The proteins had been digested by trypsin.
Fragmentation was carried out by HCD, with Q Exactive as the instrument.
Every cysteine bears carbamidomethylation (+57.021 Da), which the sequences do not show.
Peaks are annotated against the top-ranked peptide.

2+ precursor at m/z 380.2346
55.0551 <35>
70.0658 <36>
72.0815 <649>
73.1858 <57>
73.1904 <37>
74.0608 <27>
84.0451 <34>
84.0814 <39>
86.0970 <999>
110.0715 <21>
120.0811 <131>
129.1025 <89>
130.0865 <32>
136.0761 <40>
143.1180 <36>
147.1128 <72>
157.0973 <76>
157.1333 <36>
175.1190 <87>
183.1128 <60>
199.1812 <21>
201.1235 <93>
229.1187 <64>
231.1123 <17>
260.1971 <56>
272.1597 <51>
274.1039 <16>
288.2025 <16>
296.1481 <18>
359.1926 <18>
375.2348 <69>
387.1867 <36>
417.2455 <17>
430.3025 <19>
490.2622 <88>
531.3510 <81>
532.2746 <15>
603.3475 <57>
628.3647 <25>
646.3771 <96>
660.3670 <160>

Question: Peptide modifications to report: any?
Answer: No, none.

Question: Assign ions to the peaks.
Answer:
74.0608 Imm-T
84.0814 Imm-K-NH3
86.0970 Imm-L/I
129.1025 y1-H2O+
130.0865 y1-NH3+
147.1128 y1+
201.1235 a2+
229.1187 b2+
260.1971 y2+
272.1597 int TGL
274.1039 int DTG
359.1926 a4+
387.1867 b4+
430.3025 y4+
531.3510 y5+
628.3647 y6-H2O+
646.3771 y6+

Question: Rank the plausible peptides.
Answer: LDTGLIK
Reliability: high
Further peaks fit a co-eluting peptide: VGLDSIR, 2+, precursor 380.22. Ions: b2+ 157.0973, y1+ 175.1190, y2+ 288.2025, y3+ 375.2348, y4+ 490.2622, y5+ 603.3475, y6+ 660.3670